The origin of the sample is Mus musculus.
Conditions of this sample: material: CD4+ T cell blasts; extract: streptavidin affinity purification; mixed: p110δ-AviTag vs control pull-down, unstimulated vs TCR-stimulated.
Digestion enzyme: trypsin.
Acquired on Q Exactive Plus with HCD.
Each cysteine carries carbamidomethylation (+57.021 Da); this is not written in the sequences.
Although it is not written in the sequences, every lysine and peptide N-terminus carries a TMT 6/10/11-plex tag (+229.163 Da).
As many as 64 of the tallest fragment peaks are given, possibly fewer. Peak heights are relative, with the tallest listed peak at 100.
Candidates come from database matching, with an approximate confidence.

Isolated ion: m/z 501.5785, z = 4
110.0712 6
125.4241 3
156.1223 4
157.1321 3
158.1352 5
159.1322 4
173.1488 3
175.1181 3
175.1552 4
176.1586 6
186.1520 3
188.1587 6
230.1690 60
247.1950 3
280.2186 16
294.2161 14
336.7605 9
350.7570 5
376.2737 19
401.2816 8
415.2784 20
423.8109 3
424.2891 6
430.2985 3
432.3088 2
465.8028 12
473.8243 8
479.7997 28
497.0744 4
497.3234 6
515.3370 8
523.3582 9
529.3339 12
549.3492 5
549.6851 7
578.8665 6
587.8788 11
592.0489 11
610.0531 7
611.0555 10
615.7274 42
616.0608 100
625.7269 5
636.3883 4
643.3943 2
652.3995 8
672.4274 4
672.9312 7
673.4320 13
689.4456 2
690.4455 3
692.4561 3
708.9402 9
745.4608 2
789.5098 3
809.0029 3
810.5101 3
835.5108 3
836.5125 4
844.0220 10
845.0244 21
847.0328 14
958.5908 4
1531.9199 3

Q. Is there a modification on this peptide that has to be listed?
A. None to report.

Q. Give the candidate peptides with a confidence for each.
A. KLEEVVNKK
Match confidence: 99%

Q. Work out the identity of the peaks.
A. 230.1690 (tag ion); 479.7997 (b4++); 415.2784 (b3++); 376.2737 (y1); 294.2161 (b1++); 529.3339 (b5++); 587.8788 (y6++); 523.3582 (y5++); 708.9402 (y8++); 473.8243 (y4++); 652.3995 (y7++); 497.3234 (precursor-NH3++++); 424.2891 (y3++); 578.8665 (b6++); 350.7570 (b2++); 497.0744 (precursor-H2O++++); 958.5908 (b4); 643.3943 (y7-H2O++)

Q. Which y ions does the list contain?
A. y1, y3, y4, y5, y6, y7 and y8.